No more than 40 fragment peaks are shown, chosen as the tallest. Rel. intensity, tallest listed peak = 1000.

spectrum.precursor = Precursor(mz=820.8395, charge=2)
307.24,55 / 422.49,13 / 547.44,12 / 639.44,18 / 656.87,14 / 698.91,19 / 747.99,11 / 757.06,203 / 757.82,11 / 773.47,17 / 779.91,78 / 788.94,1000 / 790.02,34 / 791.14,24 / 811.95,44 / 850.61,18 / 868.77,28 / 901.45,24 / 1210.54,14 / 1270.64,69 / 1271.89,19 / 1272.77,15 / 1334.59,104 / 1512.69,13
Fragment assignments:
1334.59  b12
307.24  y2
811.95  precursor-H2O²⁺
868.77  b8
901.45  y8
639.44  b5
850.61  b8-H2O
773.47  y6
Candidates, best first:
#1 [Gln->pyro-Glu]-QLREETGAGM[Oxidation]M[Oxidation]DC[Carbamidomethyl]K (90%)
Modified residues: cyclisation to pyroglutamate on the N-terminus, oxidation on M10, oxidation on M11 and carbamidomethylation on C13
Mass error: +0.3 ppm
Explained intensity: 17%
Precursor neutral mass: 1639.664 Da

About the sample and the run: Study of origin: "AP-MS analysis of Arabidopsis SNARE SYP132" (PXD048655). The sample comes from Arabidopsis thaliana. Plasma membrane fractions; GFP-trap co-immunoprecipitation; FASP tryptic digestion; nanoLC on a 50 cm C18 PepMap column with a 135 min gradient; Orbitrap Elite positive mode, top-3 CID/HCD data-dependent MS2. Experimental condition: material: plasma membrane fraction, GFP-trap co-immunoprecipitate. enzyme=trypsin. The instrument was LTQ Orbitrap Elite, and the fragmentation method was CID. Expect fragment mass errors of up to 0.5 m/z.